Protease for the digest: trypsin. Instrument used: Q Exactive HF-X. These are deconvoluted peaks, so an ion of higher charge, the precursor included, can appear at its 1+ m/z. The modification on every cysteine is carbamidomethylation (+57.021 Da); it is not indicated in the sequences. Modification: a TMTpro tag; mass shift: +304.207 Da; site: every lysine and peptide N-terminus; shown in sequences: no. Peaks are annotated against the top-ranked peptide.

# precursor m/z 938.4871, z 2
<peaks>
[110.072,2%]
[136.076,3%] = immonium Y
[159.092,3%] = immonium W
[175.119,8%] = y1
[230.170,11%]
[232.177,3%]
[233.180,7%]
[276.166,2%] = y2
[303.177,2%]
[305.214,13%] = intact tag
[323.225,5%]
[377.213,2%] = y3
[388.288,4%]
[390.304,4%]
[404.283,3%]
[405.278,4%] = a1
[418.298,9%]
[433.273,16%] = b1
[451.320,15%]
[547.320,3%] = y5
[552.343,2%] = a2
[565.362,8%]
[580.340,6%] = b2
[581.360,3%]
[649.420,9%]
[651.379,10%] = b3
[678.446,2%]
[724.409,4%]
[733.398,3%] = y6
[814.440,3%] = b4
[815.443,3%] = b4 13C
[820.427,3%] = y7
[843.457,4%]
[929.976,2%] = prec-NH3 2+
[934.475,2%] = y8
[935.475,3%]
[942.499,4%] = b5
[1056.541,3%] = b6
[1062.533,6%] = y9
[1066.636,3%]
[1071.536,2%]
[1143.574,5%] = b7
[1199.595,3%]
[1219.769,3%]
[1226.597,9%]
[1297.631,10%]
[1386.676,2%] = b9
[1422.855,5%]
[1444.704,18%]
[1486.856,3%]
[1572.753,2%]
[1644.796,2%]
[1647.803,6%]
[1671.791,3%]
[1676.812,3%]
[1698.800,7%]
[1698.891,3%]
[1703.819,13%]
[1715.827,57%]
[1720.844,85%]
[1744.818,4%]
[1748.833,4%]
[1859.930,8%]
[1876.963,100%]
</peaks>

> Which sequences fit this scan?
QFAYQNSWGITTR (confidence 0.99)

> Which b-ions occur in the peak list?
b1, b2, b3, b4, b5, b6, b7 and b9.